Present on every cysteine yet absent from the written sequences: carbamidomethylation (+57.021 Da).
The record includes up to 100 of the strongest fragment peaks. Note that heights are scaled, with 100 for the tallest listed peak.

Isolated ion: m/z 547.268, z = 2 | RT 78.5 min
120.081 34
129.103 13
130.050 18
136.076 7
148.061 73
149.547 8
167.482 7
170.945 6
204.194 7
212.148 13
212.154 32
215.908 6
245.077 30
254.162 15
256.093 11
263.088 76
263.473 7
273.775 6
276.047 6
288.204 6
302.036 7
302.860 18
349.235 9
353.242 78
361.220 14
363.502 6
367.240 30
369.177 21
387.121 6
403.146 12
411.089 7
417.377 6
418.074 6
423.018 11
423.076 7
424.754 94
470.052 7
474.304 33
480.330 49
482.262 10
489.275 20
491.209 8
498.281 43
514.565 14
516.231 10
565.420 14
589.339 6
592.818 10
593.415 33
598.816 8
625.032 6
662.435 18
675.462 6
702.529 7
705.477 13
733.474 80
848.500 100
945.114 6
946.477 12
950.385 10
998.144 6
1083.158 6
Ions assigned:
148.061 y1
263.088 y2
254.162 b2
480.330 b4
593.415 b5
946.477 b8
130.050 y1-H2O
245.077 y2-H2O
403.146 y4-H3PO4
516.231 y5-H3PO4
349.235 b3-H2O
288.204 b5-H2O^2
662.435 b6-H3PO4
733.474 b7-H3PO4
848.500 b8-H3PO4
424.754 b8-H3PO4^2
565.420 a5
498.281 p-H3PO4^2
Match: RPLLLS(ph)ADE
Estimated confidence: 0.99
PTMs: phosphorylation on S6
Calculated monoisotopic mass: 1092.5216 Da
Share of listed intensity explained: 56%
Bonds covered: 5 of 8
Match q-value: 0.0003
Neutral mass: 1092.521 Da
Peptide ends: one end was not made by the enzyme

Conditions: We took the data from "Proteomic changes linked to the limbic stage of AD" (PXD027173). Taxon: Homo sapiens. Sample details: material: brain tissue, entorhinal cortex; clinical group: Alzheimer's disease (Braak stage III-IV); extract: Fe(III)-IMAC phosphopeptide enrichment. Peptides were generated by digestion with trypsin. Note that the data were acquired on Q Exactive HF with HCD fragmentation.